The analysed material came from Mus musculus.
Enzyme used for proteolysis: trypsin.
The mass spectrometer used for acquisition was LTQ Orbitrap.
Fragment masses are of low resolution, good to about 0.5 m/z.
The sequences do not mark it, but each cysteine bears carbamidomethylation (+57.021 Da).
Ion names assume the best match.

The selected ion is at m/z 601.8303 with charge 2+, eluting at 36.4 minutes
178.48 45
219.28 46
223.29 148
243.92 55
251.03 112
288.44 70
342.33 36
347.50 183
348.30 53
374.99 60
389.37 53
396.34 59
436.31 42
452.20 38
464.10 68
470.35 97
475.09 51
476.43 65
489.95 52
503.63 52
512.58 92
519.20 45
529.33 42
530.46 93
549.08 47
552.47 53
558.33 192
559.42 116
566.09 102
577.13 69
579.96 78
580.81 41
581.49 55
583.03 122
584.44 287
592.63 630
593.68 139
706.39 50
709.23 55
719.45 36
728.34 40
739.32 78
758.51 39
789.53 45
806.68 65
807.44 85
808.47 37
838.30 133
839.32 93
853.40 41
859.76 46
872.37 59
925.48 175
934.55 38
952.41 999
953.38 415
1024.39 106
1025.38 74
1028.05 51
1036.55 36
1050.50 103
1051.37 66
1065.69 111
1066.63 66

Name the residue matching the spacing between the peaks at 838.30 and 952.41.
The residue mass of asparagine (N) is 114.04, which matches the gap of 114.11.

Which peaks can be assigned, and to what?
952.41: y9, 592.63: prec-H2O^2, 953.38: y9 isotope, 223.29: a2, 838.30: y8, 251.03: b2, 1065.69: y10, 1050.50: b10, 839.32: y8 isotope, 807.44: b7, 739.32: y7, 464.10: b4, 1066.63: y10 isotope, 1051.37: b10 isotope, 396.34: y4, 436.31: a4, 934.55: y9-H2O, 808.47: b7 isotope

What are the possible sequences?
HINVTIEGGEK[Label:13C(6)], almost certain

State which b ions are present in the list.
b2, b4, b7 and b10.

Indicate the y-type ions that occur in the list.
y4, y7, y8, y9 and y10.